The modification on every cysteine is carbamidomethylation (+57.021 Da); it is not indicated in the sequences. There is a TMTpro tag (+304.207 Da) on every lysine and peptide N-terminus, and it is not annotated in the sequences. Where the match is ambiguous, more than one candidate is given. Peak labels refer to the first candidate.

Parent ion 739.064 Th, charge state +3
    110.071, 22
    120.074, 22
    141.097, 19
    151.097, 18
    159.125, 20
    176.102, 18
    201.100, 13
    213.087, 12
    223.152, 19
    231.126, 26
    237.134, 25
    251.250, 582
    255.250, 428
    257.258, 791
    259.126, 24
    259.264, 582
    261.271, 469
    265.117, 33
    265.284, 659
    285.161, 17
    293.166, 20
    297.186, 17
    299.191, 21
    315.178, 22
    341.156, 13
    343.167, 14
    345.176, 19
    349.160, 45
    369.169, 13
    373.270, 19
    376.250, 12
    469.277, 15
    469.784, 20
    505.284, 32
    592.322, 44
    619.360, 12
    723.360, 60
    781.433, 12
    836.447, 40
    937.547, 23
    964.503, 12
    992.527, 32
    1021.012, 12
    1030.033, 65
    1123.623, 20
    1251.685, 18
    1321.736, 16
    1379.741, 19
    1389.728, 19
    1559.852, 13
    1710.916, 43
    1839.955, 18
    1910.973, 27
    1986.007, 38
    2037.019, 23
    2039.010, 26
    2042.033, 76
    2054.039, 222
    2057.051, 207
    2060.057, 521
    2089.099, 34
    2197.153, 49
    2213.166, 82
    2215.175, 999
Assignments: y5 at 937.547, y5 2+ at 469.277, y7 at 1123.623, y8 at 1251.685, y9 at 1379.741, y13 at 1839.955, b1 at 376.250, b2 at 505.284, b3 at 592.322, b4 at 723.360, b5 at 836.447, b6 at 964.503, b10 at 1710.916, precursor at 2215.175
Suggested sequence: AESMLQQADKLGCR
Certainty: 0.90
Mods: only the fixed ones; Formula: C80[13C]14H161N23[15N]4O29S2; Intensity explained: 20%; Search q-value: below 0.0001; Stretches of unproven order: A8-D9, L11-R14

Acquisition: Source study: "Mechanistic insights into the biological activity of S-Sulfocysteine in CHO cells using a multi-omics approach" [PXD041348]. The sample was taken from Cricetulus griseus. Digestion of the proteins employed trypsin. Acquired on timsTOF Pro.